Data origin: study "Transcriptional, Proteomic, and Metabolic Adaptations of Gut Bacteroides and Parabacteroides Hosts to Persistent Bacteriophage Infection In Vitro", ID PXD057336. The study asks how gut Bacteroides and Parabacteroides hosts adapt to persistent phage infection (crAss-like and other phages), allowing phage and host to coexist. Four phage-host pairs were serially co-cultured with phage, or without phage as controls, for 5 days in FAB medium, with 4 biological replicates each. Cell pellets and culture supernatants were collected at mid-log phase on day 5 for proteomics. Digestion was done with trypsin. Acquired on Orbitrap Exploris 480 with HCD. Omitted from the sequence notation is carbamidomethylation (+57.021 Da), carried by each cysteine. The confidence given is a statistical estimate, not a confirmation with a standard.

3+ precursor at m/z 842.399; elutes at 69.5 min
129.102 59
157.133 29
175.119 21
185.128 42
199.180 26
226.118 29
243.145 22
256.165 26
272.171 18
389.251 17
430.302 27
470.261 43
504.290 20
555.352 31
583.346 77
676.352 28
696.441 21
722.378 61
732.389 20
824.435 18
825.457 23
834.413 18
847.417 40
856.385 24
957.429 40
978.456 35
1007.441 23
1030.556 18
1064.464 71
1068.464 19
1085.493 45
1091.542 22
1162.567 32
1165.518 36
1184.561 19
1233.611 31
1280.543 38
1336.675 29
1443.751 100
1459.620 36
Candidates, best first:
- IAALKEQFESQDTGCDDIDLTR	99%
Modified residues: only the fixed ones | Chemical formula: C105H169N29O41S | Calculated mass: 2524.1751 Da | Explained intensity: 29% | Bonds covered: 11 of 21 | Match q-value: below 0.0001 | Protein's organism: Bacteroides intestinalis | Neutral mass: 2524.175 Da
Interpreted peaks: 157.13 -> a2, 175.12 -> y1, 185.13 -> b2, 256.17 -> b3, 389.25 -> y3, 732.39 -> y6, 847.42 -> y7, 1007.44 -> y8, 1030.56 -> b9, 1064.46 -> y9, 1165.52 -> y10, 1280.54 -> y11
Probable second peptide in the scan: ILDCVQTGYM(ox)LNDK, 2+, precursor 843.40. Ions: 856.39 -> y7, 957.43 -> y8, 1085.49 -> y9, 1184.56 -> y10, 1459.62 -> y12